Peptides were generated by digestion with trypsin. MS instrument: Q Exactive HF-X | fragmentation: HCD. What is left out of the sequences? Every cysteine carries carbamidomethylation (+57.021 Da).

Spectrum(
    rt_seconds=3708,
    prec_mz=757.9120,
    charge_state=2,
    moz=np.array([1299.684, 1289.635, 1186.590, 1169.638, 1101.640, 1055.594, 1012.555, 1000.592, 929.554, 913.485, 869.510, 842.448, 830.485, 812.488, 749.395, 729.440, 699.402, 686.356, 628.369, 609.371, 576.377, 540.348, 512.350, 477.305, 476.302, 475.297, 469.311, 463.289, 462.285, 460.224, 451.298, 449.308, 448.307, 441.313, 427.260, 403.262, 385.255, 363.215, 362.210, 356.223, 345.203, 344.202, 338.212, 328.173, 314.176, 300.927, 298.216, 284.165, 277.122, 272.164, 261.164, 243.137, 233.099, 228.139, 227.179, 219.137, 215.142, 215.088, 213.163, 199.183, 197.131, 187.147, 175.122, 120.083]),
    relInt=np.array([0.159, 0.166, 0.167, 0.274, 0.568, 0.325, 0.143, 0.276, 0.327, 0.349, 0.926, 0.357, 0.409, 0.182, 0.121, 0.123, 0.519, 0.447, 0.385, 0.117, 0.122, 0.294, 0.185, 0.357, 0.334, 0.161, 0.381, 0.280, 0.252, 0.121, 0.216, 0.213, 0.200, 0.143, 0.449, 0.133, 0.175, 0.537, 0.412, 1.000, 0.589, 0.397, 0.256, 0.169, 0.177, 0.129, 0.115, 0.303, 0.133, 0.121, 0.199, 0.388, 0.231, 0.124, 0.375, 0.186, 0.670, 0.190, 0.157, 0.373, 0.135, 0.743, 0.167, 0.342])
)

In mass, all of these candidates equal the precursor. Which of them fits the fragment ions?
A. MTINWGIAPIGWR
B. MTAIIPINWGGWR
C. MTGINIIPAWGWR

MTINWGIAPIGWR, labeled A. b and y ions that find a matching peak: 9 for A, 2 for B and 2 for C.

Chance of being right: 99%
Fragment ions: 175.122 [y1], 628.369 [y5], 699.402 [y6], 812.488 [y7], 869.510 [y8], 1055.594 [y9], 1169.638 [y10], 233.099 [b2], 460.224 [b4], 215.088 [b2-18], 328.173 [b3-18], 749.395 [prec-17^2+]
Likely interfering peptide: ISTITAVTEAILQR (2+), giving 729.440 [y6], 830.485 [y7], 929.554 [y8], 1000.592 [y9], 1101.640 [y10]